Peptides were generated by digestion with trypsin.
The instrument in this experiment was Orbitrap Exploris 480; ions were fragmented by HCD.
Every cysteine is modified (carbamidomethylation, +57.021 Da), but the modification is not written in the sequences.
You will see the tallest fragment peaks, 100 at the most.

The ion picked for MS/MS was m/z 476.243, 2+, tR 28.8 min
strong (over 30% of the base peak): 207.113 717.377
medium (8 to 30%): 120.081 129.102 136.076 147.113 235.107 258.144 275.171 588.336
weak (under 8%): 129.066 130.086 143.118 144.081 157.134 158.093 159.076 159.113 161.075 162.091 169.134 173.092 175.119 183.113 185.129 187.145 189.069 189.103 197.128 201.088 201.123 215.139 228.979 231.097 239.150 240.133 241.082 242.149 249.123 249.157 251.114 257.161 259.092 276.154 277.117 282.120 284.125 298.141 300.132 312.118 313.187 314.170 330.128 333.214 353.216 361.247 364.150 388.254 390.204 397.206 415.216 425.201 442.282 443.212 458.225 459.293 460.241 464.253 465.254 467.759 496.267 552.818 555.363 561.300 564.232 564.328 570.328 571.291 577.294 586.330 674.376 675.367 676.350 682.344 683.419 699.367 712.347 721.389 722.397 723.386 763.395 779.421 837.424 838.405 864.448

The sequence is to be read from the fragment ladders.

Precursor: m/z 476.243; charge: 2+; neutral mass: 950.471 Da.

y ions, from the C-terminus, starting at water plus a proton (19.018):
y1 147.113: +128.095 = K
y2 275.171: +128.058 = Q
y3 388.254: +113.083 = L/I
y4 459.293: +71.039 = A
y5 588.336: +129.043 = E
y6 717.377: +129.041 = E
y7 864.448: +147.071 = F
Last y -> MH+ (whole peptide): 87.03 = S

Starting from a proton (1.007), the b series reads from the N-terminus:
b2 235.107: +234.100 = possibly A + Y, or F + S, or H + P
b3 364.150: +129.043 = E
b5 564.232: +200.082 = possibly A + E
The gap from the last b ion to the whole peptide (MH+, less water) is 369.24, which corresponds to a stretch of undetermined residues

For the matched peptide, SFEEALQK, the calculated mass is 950.471 Da. Note that the steps do not separate L from I.

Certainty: very high
Ion assignments: Imm-F (120.081), y1-H2O (129.102), y1-NH3 (130.086), y1 (147.113), internal AL-CO (157.134), internal EA-CO (173.092), internal AL (185.129), internal EA (201.088), a2 (207.113), internal EE-CO (231.097), b2 (235.107), internal EE-H2O (241.082), internal LQ (242.149), internal FE-CO (249.123), y2-H2O (257.161), y2-NH3 (258.144), internal EE (259.092), y2 (275.171), internal FE (277.117), internal EEA-H2O (312.118), internal ALQ (313.187), internal EAL (314.170), internal EEA (330.128), b3 (364.150), y3 (388.254), internal EEAL (443.212), y4 (459.293), b5 (564.232), y5-H2O (570.328), y5 (588.336), y6-H2O (699.367), y6 (717.377), y7 (864.448)